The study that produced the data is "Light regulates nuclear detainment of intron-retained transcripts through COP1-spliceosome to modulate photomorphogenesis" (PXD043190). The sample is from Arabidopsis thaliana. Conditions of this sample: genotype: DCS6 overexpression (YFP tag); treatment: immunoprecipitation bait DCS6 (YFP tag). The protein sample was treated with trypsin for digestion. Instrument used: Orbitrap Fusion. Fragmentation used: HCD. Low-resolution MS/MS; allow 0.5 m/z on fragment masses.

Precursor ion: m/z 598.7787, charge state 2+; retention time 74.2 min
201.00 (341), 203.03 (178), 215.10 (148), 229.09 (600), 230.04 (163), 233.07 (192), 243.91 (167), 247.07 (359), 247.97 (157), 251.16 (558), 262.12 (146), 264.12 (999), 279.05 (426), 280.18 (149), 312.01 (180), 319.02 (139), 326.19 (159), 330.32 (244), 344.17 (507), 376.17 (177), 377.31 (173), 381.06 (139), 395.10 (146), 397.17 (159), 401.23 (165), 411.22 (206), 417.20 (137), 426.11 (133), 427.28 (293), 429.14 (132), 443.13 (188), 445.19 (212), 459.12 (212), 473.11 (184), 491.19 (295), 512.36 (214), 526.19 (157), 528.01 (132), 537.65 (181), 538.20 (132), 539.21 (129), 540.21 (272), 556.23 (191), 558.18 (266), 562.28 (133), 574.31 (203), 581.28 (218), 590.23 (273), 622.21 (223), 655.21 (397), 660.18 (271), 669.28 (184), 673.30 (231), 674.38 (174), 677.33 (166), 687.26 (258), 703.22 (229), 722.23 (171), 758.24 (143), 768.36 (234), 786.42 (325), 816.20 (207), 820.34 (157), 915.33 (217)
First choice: VETIDDLFMN
ID confidence: near certain
Molecular formula: C52H81N11O19S
Intensity explained: 28%
Cleavage: one end was not made by the enzyme
Residues the ladder does not order: V1-E2, M9-N10
Ions assigned:
| m/z | ion |
|---|---|
| 201.00 | a2 |
| 229.09 | b2 |
| 247.07 | y2-17 |
| 264.12 | y2 |
| 330.32 | b3 |
| 411.22 | y3 |
| 443.13 | b4 |
| 655.21 | b6-18 |
| 673.30 | b6 |
| 768.36 | b7-18 |
| 786.42 | b7 |